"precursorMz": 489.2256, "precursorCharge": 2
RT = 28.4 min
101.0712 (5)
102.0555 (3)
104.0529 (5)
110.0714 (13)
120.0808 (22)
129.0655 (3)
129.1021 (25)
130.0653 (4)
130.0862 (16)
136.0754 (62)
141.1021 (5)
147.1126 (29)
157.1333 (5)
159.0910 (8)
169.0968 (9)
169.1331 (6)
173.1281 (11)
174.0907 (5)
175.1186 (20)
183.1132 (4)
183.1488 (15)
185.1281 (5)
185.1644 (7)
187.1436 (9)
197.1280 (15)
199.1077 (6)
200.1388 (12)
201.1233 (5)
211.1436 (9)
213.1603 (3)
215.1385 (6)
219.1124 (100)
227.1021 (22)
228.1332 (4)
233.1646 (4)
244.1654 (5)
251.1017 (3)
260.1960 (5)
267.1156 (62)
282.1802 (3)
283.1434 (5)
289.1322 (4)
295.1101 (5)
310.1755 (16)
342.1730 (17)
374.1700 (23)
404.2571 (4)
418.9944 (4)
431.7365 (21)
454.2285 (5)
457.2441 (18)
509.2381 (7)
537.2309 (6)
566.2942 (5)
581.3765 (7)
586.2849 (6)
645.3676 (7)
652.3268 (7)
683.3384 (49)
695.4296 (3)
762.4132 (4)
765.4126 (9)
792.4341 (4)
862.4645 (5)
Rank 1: YMPEFYK
Match probability: 0.99
PTMs: none
Backbone bonds with an ion: 5 of 6
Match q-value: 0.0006
Observed mass: 976.437 Da
Order not shown by the fragments: Y1-M2
Fragment annotation: {"136.0754": "immonium Y", "267.1156": "a2", "683.3384": "y5", "147.1126": "y1", "129.1021": "y1-H2O", "374.1700": "int PEF", "120.0808": "immonium F", "457.2441": "y3", "342.1730": "y5++", "130.0862": "y1-NH3", "310.1755": "y2", "586.2849": "y4", "537.2309": "int PEFY", "104.0529": "immonium M", "295.1101": "b2", "102.0555": "immonium E"}

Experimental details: The sample was taken from Arabidopsis thaliana. Sample conditions: material: anthers; time: flower stage 12-15; genotype: QQS overexpression (35S:QQS-GFP); extract: anti-GFP immunoprecipitation. Protease: trypsin. Recorded with HCD fragmentation (instrument: LTQ).